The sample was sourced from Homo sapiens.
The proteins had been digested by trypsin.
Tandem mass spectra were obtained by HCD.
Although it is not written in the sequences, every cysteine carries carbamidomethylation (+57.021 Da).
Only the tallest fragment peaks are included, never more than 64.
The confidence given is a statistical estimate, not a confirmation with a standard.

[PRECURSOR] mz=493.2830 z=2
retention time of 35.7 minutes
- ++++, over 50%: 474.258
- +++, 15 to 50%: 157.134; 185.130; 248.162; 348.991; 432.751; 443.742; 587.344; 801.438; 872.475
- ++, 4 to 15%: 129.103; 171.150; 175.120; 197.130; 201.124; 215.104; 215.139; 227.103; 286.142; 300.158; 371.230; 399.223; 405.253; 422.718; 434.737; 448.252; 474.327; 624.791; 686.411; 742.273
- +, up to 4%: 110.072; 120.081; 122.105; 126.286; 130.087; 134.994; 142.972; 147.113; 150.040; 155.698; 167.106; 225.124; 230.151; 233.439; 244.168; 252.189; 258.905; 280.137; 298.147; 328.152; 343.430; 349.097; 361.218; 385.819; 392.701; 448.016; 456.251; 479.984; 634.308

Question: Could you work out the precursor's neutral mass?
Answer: 984.551 Da, i.e. (m/z − 1.00728) × 2.

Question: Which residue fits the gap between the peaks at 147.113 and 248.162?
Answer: Gap 101.049: threonine (T), residue mass 101.048.

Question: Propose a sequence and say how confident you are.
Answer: IADVIPQ(+0.98)TK (prob. 0.99)

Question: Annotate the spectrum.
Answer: y1-H2O+ (129.10), y1-NH3+ (130.09), y1+ (147.11), a2+ (157.13), b2+ (185.13), int DV (215.10), int PQ(+0.98) (227.10), y2-H2O+ (230.15), y2+ (248.16), int ADV (286.14), b3+ (300.16), int PQ(+0.98)T (328.15), a4+ (371.23), b4+ (399.22), y4-H2O+ (456.25), y4+ (474.26), y5+ (587.34), y6+ (686.41), y7+ (801.44), y8+ (872.48)

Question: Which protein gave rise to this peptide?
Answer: DNA cross-link repair 1A protein (DCLRE1A, Q6PJP8), residues 973 to 981.